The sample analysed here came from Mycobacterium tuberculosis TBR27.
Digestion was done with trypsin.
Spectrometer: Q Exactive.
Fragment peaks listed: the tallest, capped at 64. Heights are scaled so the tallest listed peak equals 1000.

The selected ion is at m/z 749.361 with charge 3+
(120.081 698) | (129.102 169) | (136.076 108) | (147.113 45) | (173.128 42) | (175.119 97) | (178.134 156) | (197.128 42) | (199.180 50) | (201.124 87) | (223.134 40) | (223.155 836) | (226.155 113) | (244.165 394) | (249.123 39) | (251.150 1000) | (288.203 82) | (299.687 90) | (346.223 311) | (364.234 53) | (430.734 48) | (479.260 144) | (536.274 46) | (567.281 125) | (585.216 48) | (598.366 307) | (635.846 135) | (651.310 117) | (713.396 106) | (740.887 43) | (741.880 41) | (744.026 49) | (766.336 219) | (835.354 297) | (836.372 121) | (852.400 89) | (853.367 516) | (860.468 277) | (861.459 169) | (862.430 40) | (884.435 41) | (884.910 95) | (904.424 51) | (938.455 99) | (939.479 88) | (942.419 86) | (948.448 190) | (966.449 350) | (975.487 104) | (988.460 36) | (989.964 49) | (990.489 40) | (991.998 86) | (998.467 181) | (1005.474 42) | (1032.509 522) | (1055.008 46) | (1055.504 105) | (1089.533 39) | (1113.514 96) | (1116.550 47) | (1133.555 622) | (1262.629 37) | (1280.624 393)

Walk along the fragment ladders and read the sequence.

The precursor at m/z 749.361 with charge 3+ has a neutral mass of 2245.061 Da.

y ladder (C-terminus first), start = water + proton (19.018):
y1 147.113: +128.095 = K
y2 244.165: +97.052 = P
y 598.366: +354.201 = a gap (residues unknown)
y 713.396: +115.030 = D
y 860.468: +147.072 = F
y 975.487: +115.019 = D
y 1032.509: +57.022 = G
y 1133.555: +101.046 = T
y 1280.624: +147.069 = F
Beyond the last y ion, up to the whole peptide (MH+): 965.44 = a gap (residues unknown)

b ladder from the N-terminus, baseline proton = 1.007:
b2 251.150: +250.143 = possibly H + L/I
b3 364.234: +113.084 = L/I
b4 479.260: +115.026 = D
b6 651.310: +172.050 = possibly D + G
b7 766.336: +115.026 = D
b8 853.367: +87.031 = S
b9 966.449: +113.082 = L/I
b10 1113.514: +147.065 = F

Partial sequence: <gap 250.143>LD<gap 172.050>DSLFTGDFD<gap 354.201>PK. L = Leu or Ile.

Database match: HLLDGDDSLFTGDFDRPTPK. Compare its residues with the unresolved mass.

250.143 Da is HL, whose residues add up to 250.143.
172.050 Da is GD, whose residues add up to 172.048.
354.201 Da is RPT, whose residues add up to 354.202.
Total: 2245.065 Da calculated, 2245.061 Da from the precursor.

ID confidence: 0.99
Assignments: 147.11: y1; 244.17: y2; 598.37: y5; 299.69: y5²⁺; 713.40: y6; 860.47: y7; 430.73: y7²⁺; 975.49: y8; 1032.51: y9; 1133.56: y10; 567.28: y10²⁺; 1280.62: y11; 998.47: y18²⁺; 1055.01: y19²⁺; 251.15: b2; 364.23: b3; 479.26: b4; 651.31: b6; 766.34: b7; 853.37: b8; 966.45: b9; 1113.51: b10; 129.10: y1-H2O; 226.16: y2-H2O; 346.22: b3-H2O; 835.35: b8-H2O; 948.45: b9-H2O; 223.16: a2; 938.46: a9; 173.13: internal SL-CO; 201.12: internal SL; 249.12: internal FT; 120.08: immonium F; 836.37: b8-H2O M+1; 861.46: y7 M+1; 1055.50: y19²⁺ M+1